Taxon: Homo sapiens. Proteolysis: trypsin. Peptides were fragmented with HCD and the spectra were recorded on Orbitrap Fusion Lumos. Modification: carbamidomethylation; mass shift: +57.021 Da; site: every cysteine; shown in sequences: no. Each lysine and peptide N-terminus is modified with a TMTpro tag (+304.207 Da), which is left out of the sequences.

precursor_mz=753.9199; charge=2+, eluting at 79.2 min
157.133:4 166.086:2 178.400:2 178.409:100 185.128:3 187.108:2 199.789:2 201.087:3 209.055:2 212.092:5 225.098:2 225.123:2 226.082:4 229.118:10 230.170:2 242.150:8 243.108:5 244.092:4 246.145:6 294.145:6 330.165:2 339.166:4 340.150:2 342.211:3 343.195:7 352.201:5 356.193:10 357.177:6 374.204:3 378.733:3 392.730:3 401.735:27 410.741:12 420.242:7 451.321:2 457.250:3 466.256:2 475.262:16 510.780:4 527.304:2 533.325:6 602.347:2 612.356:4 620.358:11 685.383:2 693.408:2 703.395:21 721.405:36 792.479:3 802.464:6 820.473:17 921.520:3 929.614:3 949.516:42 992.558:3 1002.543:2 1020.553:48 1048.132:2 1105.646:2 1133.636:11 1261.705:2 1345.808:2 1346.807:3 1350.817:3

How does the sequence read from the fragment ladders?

The precursor at m/z 753.9199 with charge 2+ has a neutral mass of 1505.825 Da.

b series, N-terminal residue first, counted from a proton (1.007):
b1 420.242: +419.235 = D with the terminal +304.21
b2 533.325: +113.083 = L/I
b3 620.358: +87.033 = S
b4 721.405: +101.047 = T
b5 820.473: +99.068 = V
b6 949.516: +129.043 = E
b7 1020.553: +71.037 = A
b8 1133.636: +113.083 = L/I
b9 1261.705: +128.069 = Q
Subtracting water and the last b ion from MH+: 227.12 = maybe L/I + N, or Q + V; order not shown

Combined: DLSTVEALQ[227.12]. These steps give only the mass of each gap. Read L as L or I.

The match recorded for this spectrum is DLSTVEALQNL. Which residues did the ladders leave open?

NL accounts for the 227.12 gap (calc. 227.127).
Whole peptide: calculated 1505.826 Da, measured 1505.825.

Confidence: secure
Peak assignments: {"y2": 246.145, "y3": 374.204, "b1": 420.242, "b2": 533.325, "b3": 620.358, "b4": 721.405, "b5": 820.473, "b6": 949.516, "b7": 1020.553, "b8": 1133.636, "b9": 1261.705, "y2-NH3": 229.118, "y3-H2O": 356.193, "y3-NH3": 357.177, "b3-H2O": 602.347, "b4-H2O": 703.395, "b5-H2O": 802.464, "b7-H2O": 1002.543, "a4": 693.408, "a5": 792.479, "a6": 921.520, "a7": 992.558, "a8": 1105.646, "int AL-CO": 157.133, "int AL": 185.128, "int EA": 201.087, "int LQ": 242.150, "int QN": 243.108, "int TVE": 330.165}